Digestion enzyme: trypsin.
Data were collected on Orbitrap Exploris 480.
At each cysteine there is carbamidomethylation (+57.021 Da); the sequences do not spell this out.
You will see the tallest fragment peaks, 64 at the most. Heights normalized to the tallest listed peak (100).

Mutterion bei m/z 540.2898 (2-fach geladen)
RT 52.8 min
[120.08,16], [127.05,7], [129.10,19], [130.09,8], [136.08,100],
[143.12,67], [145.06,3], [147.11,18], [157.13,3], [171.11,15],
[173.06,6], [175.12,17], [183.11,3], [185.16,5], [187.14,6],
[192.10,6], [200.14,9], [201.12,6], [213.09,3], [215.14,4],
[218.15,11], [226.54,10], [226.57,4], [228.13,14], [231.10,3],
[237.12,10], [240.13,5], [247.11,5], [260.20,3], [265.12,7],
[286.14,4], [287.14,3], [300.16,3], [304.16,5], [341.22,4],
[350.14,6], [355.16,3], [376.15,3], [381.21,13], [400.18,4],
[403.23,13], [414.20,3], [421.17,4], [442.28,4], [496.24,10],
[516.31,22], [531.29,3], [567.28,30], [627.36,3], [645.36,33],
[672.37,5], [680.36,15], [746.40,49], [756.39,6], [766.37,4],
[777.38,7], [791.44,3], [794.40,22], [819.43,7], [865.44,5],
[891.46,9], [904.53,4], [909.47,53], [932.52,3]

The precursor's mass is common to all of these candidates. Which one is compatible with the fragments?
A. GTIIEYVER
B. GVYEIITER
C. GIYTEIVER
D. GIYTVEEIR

Option C.

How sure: 99%
Peak identities:
175.12 → y1
304.16 → y2
403.23 → y3
516.31 → y4
645.36 → y5
746.40 → y6
909.47 → y7
171.11 → b2
287.14 → y2-NH3
891.46 → y7-H2O
143.12 → a2
531.29 → p-H2O^2
213.09 → internal TE-H2O
231.10 → internal TE
237.12 → internal YT-CO
247.11 → internal YT-H2O
265.12 → internal YT
136.08 → immonium Y
Apparently also in the isolation window: GDINIADYAK, 2+, precursor 540.27. Ions: y1 147.11, b2 173.06, y2 218.15, b3 286.14, y3 381.21, b4 400.18, y4 496.24, y5 567.28, y6 680.36, y7 794.40